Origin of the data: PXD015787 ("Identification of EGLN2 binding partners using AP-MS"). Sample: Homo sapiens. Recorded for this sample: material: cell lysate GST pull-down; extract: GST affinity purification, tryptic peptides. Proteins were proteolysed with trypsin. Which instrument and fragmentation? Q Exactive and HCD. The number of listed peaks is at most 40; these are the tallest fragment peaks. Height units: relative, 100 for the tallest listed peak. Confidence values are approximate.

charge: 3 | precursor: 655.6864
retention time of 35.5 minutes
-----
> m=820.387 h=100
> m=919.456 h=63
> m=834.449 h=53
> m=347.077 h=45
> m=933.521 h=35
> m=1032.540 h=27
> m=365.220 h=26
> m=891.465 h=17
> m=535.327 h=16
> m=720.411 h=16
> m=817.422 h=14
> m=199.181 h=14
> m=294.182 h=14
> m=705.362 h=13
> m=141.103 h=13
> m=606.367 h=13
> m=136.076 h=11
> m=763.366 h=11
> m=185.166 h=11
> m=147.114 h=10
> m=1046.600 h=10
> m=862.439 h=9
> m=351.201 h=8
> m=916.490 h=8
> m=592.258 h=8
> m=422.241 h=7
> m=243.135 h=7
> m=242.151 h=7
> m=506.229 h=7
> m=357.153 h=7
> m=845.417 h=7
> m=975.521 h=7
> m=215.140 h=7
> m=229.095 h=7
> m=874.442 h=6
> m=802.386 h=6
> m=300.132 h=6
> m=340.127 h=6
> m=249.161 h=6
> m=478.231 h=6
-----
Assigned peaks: 147.11 = y_1 +K; 294.18 = y_2 +F; 365.22 = y_3 +A; 535.33 = y_5 +GI; 606.37 = y_6 +A; 720.41 = y_7 +N; 834.45 = y_8 +N; 933.52 = y_9 +V; 1046.60 = y_10 +L; 478.23 = b_3 +(cam)-KEY; 705.36 = b_6 +GGL; 820.39 = b_7 +D; 919.46 = b_8 +V; 1032.54 = b_9 +L; 817.42 = y_8-NH3; 916.49 = y_9-NH3; 891.47 = a_8; 229.10 = internal-NN; 242.15 = internal-AGI; 300.13 = internal-NNA; 357.15 = internal-NNAG; 136.08 = immonium Y
Putative peptide: (cam)-KEYGGLDVLVNNAGIAFK [0.45]; alternatively K(cam)EYGGLDVLVNNAGIAFK [0.20]; alternatively KE(cam)YGGLDVLVNNAGIAFK [0.05]